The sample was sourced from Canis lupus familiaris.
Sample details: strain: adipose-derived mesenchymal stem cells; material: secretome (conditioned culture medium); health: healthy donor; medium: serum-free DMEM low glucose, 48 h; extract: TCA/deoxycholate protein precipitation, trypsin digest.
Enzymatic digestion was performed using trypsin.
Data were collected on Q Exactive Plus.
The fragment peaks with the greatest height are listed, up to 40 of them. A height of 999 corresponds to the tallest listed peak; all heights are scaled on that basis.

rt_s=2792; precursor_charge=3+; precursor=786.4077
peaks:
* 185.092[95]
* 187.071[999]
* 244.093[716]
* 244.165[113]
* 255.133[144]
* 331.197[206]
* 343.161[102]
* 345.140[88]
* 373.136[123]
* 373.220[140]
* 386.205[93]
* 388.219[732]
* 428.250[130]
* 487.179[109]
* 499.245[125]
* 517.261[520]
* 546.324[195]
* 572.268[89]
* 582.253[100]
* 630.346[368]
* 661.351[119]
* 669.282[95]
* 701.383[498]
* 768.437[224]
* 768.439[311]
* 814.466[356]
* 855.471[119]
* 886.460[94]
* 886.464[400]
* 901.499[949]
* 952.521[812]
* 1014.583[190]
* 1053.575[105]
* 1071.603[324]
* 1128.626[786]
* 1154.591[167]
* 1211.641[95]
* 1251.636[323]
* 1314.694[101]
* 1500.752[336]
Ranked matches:
* GEVGLPGVSGPVGPPGNPGAN[+0.9840]GLTGAK (prob. 90%)
Mods: deamidation on N21
Molecular formula: C102H165N29O35
Monoisotopic mass: 2356.2023 Da
Precursor mass error: -0.4 ppm
Cleavages seen: 7 of 26
Source protein: Collagen alpha-2(I) chain (COL1A2, O46392)
Organism: Canis lupus
Neutral mass: 2356.201 Da
Annotation: {"b2": 187.071, "internal-GAN[+0.9840]": 244.093, "b4": 343.161, "y9-H2O++": 386.205, "y6": 546.324, "y7": 661.351, "y10": 886.464, "y13": 1154.591, "y14": 1251.636}